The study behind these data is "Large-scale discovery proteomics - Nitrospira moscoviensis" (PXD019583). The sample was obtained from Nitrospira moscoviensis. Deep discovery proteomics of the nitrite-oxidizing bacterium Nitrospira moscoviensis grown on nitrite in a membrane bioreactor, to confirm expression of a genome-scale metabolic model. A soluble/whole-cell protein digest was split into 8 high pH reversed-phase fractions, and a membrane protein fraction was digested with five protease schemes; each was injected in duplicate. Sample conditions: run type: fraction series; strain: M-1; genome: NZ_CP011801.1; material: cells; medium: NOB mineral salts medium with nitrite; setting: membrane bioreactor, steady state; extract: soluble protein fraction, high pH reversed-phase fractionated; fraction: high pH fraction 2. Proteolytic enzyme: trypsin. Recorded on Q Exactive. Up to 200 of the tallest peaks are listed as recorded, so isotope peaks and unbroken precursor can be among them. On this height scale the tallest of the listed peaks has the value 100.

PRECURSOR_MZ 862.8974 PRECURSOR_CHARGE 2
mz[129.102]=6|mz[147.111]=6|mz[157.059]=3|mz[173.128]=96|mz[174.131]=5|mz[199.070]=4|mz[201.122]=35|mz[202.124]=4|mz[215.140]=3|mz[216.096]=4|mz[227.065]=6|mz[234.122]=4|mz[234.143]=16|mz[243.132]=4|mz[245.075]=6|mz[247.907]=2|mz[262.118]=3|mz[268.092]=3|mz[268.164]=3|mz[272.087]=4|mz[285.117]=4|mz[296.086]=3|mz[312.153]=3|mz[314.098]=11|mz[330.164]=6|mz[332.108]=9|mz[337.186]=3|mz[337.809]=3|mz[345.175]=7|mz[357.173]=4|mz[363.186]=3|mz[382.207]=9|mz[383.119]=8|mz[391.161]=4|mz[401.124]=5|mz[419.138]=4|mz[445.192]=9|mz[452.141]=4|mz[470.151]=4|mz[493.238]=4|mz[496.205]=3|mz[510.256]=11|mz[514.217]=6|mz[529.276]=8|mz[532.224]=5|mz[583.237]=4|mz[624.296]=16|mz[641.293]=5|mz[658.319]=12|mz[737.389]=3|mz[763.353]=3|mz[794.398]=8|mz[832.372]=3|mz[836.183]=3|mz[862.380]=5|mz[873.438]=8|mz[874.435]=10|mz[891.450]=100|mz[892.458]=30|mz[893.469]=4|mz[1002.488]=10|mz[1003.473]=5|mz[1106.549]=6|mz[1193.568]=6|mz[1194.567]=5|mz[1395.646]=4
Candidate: SIEDSSSQPGLNFESK - firm, 99%
PTMs: none
Formula: C72H113N19O30
Calculated mass: 1723.7901 Da
Precursor error: -5.7 ppm
Share of listed intensity explained: 86%
Source protein: Porin (NITMOv2_3414, A0A0K2GFS7)
Residues: 424-439
Taxon: Nitrospira moscoviensis
Precursor neutral mass: 1723.780 Da
Order not shown by the fragments: S1-I2, S7-Q8
Fragment matches:
y1-H2O	129.102
y1	147.111
a2	173.128
a2 iso1	174.131
b2	201.122
b2 iso1	202.124
IE-CO internal	215.140
SQ internal	216.096
ED-H2O internal	227.065
NF-CO internal	234.122
y2	234.143
IE internal	243.132
ED internal	245.075
NF internal	262.118
PGL internal	268.164
b3-H2O	312.153
EDS-H2O internal	314.098
b3	330.164
EDS internal	332.108
y3-H2O	345.175
y3	363.186
PGLN internal	382.207
NFE internal	391.161
EDSS internal	419.138
b4	445.192
y4-NH3	493.238
y4	510.256
b5-H2O	514.217
PGLNF internal	529.276
b5	532.224
y5	624.296
PGLNFE internal	658.319
y6	737.389
y7	794.398
y8-H2O	873.438
y8-NH3	874.435
y8	891.450
y8 iso1	892.458
y8 iso2	893.469
y9-NH3	1002.488
y10	1106.549
y11	1193.568
y11 iso1	1194.567
y13	1395.646